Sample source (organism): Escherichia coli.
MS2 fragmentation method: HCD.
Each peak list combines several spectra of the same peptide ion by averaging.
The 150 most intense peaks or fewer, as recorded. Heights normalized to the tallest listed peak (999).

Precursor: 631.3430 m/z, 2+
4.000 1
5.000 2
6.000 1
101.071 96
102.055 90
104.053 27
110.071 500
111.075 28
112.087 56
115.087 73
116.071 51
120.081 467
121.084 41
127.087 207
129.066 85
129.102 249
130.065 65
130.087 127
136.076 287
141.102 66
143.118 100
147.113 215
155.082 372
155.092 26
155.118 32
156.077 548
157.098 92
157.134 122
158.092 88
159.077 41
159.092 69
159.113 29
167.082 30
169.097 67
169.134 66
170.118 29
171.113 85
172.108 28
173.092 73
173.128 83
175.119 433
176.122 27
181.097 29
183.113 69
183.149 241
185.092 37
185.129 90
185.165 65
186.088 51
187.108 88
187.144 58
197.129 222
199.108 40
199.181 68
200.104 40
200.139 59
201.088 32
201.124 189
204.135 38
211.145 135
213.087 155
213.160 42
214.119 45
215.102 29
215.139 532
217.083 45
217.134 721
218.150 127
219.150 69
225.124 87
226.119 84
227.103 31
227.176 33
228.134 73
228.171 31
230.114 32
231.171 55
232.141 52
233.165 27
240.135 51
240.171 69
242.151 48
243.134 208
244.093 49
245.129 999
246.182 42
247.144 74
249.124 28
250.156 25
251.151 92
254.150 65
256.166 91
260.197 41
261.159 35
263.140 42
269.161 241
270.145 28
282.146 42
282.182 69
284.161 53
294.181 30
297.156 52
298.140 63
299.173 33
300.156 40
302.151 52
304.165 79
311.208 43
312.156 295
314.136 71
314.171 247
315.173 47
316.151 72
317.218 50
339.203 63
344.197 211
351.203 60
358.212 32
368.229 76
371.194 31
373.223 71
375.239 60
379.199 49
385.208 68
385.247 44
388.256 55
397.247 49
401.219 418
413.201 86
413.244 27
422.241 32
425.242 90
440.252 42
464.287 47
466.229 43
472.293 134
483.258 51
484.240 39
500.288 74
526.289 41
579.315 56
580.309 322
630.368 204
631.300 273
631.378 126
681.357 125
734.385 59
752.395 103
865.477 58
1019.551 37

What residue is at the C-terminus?
Residue: histidine (H).

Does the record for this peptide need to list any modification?
No, nothing to report.

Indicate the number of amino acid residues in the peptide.
Its length is 12 residues.

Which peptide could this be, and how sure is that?
EIGPLATPDVLH (very high)

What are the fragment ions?
156.08	y1 +H
269.16	y2 +L
368.23	y3 +V
483.26	y4 +D
580.31	y5 +P
681.36	y6 +T
752.40	y7 +A
865.48	y8 +L
1019.55	y10 +GP
243.13	b2 +EI
300.16	b3 +G
251.15	y2-H2O
734.39	y7-H2O
225.12	b2-H2O
282.15	b3-H2O
379.20	b4-H2O
102.06	a1
215.14	a2
270.15	ATP internal
282.18	PLA internal
312.16	PDV internal
314.14	TPD internal
339.20	GPLA internal
413.20	TPDV internal
425.24	PDVL internal
110.07	imm. H
111.08	imm. H+i